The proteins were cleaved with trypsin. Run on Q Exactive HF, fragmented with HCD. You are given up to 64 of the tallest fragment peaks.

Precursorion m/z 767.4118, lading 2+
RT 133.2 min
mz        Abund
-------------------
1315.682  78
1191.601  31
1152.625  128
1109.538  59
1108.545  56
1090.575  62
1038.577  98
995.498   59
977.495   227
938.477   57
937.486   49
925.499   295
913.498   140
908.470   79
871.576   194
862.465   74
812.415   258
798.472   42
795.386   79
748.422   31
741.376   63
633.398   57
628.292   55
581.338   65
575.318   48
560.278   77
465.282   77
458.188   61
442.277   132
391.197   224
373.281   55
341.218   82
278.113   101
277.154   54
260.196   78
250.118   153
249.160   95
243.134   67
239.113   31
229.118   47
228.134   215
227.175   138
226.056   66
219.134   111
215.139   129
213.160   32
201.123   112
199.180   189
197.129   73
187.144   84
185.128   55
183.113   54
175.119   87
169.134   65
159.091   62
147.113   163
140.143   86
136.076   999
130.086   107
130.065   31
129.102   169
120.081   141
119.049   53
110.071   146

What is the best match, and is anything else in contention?
#1 LGVENDIALLNYLS 0.99

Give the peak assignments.
y2 (219.134), b6 (628.292), b7 (741.376), b8 (812.415), b9 (925.499), b10 (1038.577), b11 (1152.625), b12 (1315.682), y2-H2O (201.123), b8-NH3 (795.386), b9-NH3 (908.470), internal LLN (341.218), internal LNY (391.197), internal VEND (458.188), Y immonium (136.076)

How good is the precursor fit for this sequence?
Calculated m/z: 767.4116; error: +0.3 ppm.

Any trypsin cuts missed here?
Zero.